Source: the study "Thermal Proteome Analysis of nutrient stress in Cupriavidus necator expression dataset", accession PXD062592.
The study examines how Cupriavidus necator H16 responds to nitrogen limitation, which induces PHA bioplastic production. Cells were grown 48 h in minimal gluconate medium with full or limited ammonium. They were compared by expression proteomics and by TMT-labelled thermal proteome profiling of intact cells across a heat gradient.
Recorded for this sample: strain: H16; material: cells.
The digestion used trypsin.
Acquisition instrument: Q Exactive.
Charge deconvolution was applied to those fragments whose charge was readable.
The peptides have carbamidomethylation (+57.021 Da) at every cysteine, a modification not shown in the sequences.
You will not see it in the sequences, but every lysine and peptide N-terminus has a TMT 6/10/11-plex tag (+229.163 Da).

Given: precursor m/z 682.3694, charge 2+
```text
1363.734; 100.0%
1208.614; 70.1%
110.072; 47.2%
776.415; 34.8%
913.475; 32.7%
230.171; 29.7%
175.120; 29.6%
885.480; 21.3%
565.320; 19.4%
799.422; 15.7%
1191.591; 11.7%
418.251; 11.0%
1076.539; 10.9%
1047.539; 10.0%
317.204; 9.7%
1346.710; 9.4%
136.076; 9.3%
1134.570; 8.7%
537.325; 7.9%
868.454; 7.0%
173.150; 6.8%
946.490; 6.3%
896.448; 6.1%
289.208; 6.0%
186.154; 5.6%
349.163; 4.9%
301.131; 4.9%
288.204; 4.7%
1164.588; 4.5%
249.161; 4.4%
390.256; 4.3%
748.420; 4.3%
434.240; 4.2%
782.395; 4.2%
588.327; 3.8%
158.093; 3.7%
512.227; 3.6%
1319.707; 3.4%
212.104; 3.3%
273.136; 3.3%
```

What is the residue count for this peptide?
Length: 9 residues.

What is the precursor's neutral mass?
Evaluating 2 × (m/z − 1.00728) gives 1362.724 Da.

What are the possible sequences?
STFPNHYIR (confident, 99%)

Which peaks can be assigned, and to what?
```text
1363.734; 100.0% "prec"
1208.614; 70.1% "unassigned"
110.072; 47.2% "imm(H)"
776.415; 34.8% "b5"
913.475; 32.7% "b6"
230.171; 29.7% "intact tag"
175.120; 29.6% "y1"
885.480; 21.3% "a6"
565.320; 19.4% "b3"
799.422; 15.7% "y6"
1191.591; 11.7% "unassigned"
418.251; 11.0% "b2"
1076.539; 10.9% "b7"
1047.539; 10.0% "y8"
317.204; 9.7% "b1"
1346.710; 9.4% "unassigned"
136.076; 9.3% "imm(Y)"
1134.570; 8.7% "unassigned"
537.325; 7.9% "a3"
868.454; 7.0% "unassigned"
173.150; 6.8% "unassigned"
946.490; 6.3% "y7"
896.448; 6.1% "b6-NH3"
289.208; 6.0% "a1"
186.154; 5.6% "unassigned"
349.163; 4.9% "int(PNH)"
301.131; 4.9% "int(HY)"
288.204; 4.7% "y2"
1164.588; 4.5% "unassigned"
249.161; 4.4% "unassigned"
390.256; 4.3% "a2"
748.420; 4.3% "a5"
434.240; 4.2% "y3-NH3"
782.395; 4.2% "y6-NH3"
588.327; 3.8% "y4"
158.093; 3.7% "y1-NH3"
512.227; 3.6% "int(PNHY)"
1319.707; 3.4% "unassigned"
212.104; 3.3% "int(PN)"
273.136; 3.3% "int(HY-CO)"
```